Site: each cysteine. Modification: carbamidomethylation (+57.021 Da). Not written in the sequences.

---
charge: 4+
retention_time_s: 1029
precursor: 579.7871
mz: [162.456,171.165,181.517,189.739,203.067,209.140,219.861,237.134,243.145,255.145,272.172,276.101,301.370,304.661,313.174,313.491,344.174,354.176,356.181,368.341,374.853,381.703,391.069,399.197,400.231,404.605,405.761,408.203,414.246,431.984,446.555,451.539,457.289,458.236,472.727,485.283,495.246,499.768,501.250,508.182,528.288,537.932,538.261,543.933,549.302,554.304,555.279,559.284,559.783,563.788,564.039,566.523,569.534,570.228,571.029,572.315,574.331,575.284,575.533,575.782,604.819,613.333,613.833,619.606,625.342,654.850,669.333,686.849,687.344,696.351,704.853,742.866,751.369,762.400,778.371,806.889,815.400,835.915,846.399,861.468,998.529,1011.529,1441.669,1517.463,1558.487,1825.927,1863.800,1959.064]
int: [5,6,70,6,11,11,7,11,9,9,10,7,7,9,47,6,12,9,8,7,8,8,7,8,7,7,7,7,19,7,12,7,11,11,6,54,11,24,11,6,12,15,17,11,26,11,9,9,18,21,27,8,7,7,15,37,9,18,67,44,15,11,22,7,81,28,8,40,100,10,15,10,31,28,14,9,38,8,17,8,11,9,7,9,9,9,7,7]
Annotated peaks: 687.344 b7; 625.342 y5; 575.533 prec-NH3^4; 485.283 b5; 313.174 y5^2; 575.782 prec-NH3^4 iso1; 686.849 y11^2; 815.400 b8; 572.315 b6; 751.369 y12^2; 654.850 y11-CH4SO^2; 762.400 y6; 564.039 prec-CH4SO^4 iso1; 549.302 y9^2; 499.768 y8^2; 563.788 prec-CH4SO^4; 414.246 b4; 575.284 prec-H2O^4; 846.399 b15^2; 604.819 y10-NH3^2; 528.288 y4; 344.174 b7^2; 209.140 internal-VH-CO; 613.333 y10^2; 237.134 internal-VH; 458.236 y11^3; 457.289 a5; 998.529 y8; 501.250 y12^3; 203.067 internal-SD; 543.933 y13^3; 554.304 b6-H2O; 272.172 y2; 304.661 y5-NH3^2; 255.145 y2-NH3; 806.889 y13-NH3^2; 243.145 b5^2; 354.176 internal-PQQ; 669.333 b7-H2O; 381.703 y6^2; 861.468 y7; 399.197 b8-H2O^2; 400.231 y3; 408.203 b8^2; 276.101 internal-M(ox)Q; 472.727 b9^2
Sequence: RLSGASDQEM(ox)QVHVHPQQPR
Est. probability: 0.99
Formula: C95H154N34O32S
Calculated mass: 2315.1189 Da
Mass error: +0.2 ppm
Matched intensity: 69%
Precursor neutral mass: 2315.119 Da
Residues the ladder does not order: R1-G4, P19-R20

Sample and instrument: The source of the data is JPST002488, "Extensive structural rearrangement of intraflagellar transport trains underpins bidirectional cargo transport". The specimen is from Chlamydomonas reinhardtii. Recorded for this sample: strain: CC-4422 (dhc1b-3, mt+); genotype: dhc1b-3 temperature-sensitive dynein-2 heavy chain mutant; material: cilia; treatment: 34 °C for 10 hours, in situ DSSO cross-linking; medium: Tris-acetate-phosphate (TAP); extract: DSSO cross-linked peptides, size exclusion chromatography fraction; fraction: SEC C4. Enzyme used for proteolysis: trypsin. Spectra from Orbitrap Eclipse.